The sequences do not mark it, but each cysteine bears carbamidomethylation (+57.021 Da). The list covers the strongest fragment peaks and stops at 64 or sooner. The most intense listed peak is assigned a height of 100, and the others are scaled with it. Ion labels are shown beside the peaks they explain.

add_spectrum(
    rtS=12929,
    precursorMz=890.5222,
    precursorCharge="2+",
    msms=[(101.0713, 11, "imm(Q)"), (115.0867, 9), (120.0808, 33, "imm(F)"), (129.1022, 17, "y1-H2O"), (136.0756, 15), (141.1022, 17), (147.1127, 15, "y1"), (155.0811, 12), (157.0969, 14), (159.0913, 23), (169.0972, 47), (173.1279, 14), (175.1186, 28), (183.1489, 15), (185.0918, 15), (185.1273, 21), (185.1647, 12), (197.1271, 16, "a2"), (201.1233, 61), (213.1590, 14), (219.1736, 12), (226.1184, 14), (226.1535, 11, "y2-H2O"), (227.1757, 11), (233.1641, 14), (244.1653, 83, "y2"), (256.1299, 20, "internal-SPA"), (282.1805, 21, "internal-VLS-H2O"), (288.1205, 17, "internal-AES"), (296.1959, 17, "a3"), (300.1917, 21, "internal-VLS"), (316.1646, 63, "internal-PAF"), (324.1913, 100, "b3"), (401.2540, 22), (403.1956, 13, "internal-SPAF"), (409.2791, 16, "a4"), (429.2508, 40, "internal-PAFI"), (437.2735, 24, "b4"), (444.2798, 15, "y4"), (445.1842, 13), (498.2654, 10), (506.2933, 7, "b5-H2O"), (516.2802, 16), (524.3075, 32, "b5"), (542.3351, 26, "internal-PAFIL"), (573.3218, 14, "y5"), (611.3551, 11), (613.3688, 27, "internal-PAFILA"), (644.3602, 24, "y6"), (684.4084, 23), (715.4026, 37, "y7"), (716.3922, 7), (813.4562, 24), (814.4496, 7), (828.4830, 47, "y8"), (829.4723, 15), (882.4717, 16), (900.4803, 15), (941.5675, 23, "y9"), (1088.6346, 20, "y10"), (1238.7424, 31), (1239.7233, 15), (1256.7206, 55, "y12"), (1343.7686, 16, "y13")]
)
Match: (-17.03)-QIVLSPAFILAAESLPK - strong
Modified residues: cyclisation to pyroglutamate on the N-terminus
Elemental formula: C85H138N18O23
Theoretical neutral mass: 1779.0182 Da
Precursor error: +6.5 ppm
Cleavages seen: 12 of 16
Protein: Collagen alpha-3(VI) chain (COL6A3, P12111)
Location: 985-1001
Species: Homo sapiens
Measured neutral mass: 1779.030 Da

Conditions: Species: Homo sapiens. Sample details: material: breast tumour tissue (FFPE) spiked with super-SILAC mix. Fragmented using HCD.